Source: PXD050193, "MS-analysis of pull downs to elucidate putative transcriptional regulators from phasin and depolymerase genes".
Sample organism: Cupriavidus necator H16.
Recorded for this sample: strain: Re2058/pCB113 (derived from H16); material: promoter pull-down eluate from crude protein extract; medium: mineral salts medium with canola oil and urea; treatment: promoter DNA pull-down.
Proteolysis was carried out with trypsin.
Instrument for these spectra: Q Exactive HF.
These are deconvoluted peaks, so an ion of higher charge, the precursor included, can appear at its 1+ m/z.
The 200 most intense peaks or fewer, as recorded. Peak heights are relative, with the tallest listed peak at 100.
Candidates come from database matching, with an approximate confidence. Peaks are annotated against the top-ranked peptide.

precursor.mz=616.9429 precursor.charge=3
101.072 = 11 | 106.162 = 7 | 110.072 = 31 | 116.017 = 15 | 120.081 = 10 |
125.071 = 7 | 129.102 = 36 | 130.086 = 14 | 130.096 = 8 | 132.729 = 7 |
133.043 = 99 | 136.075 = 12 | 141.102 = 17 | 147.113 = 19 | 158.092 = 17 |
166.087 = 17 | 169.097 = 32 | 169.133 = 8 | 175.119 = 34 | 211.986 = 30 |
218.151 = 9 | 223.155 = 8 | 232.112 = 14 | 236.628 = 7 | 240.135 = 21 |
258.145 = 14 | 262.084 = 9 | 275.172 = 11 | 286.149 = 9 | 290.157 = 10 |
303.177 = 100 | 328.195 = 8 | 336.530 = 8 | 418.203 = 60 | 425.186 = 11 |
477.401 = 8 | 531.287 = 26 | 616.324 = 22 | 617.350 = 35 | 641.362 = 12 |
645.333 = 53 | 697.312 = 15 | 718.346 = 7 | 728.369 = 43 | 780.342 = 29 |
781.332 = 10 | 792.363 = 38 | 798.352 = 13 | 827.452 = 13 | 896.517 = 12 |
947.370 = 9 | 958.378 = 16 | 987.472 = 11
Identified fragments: 175.12 is y1, 303.18 is y3, 418.20 is y4, 531.29 is y5, 645.33 is y6, 792.36 is y7, 697.31 is b7, 798.35 is b8, 958.38 is b9, 158.09 is y1-NH3, 286.15 is y3-NH3, 728.37 is y7-CH4SO, 987.47 is y9-CH4SO, 780.34 is b8-H2O, 781.33 is b8-NH3, 290.16 is a3, 262.08 is internal-TC[+57.0215], 110.07 is imm(H), 133.04 is imm(C(cam))
Best candidate: M[+15.9949]GIHGNATC[+57.0215]VM[+15.9949]NLDGAR
Match probability: 99%
Mods: oxidation on M1, carbamidomethylation on C9 and oxidation on M11
Formula: C72H121N25O26S3
Precursor error: -0.4 ppm
Matched intensity: 56%
Cleavages seen: 9 of 16
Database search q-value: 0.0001
Protein's organism: Cupriavidus necator
Measured neutral mass: 1847.807 Da
Order not shown by the fragments: M1-A7, G15-A16